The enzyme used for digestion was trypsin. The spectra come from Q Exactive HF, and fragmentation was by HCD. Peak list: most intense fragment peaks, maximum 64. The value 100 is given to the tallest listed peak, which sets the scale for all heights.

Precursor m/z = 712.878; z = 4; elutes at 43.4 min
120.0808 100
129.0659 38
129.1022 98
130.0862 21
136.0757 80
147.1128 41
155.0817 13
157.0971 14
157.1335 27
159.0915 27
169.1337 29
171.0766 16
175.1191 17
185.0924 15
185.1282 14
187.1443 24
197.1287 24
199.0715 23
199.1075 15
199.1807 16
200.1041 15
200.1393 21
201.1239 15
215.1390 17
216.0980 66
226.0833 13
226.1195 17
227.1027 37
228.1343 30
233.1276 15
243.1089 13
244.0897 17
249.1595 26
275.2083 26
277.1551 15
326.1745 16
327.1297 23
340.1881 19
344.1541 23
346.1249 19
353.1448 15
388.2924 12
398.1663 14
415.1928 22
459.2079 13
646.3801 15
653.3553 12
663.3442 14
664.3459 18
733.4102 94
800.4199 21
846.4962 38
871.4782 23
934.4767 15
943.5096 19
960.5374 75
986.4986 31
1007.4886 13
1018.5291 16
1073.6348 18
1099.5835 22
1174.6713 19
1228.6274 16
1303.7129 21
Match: TNQAINEASIKDFIETLNISEEIKK
Estimated confidence: almost certain
PTMs: none
Molecular formula: C124H206N32O44
Calculated monoisotopic mass: 2847.4866 Da
Intensity explained: 59%
Bonds covered: 12 of 24
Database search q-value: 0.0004
Neutral mass: 2847.483 Da
Peak assignments: 120.08: immonium F; 129.10: y1-H2O; 733.41: y6; 960.54: y8; 216.10: b2; 147.11: y1; 846.50: y7; 228.13: IN internal; 157.13: AI-CO internal; 275.21: y2; 197.13: TL-H2O internal; 187.14: TL-CO internal; 344.15: b3; 199.07: b2-NH3; 327.13: b3-NH3; 415.19: b4; 200.14: IN-CO internal; 130.09: y1-NH3; 1303.71: y11; 346.12: SEE internal; 1174.67: y10; 943.51: y8-NH3; 215.14: TL internal; 201.12: SI internal; 200.10: QA internal; 646.38: y5; 398.17: b4-NH3; 185.13: AI internal; 243.11: NQ internal; 459.21: ISEE internal; 388.29: y3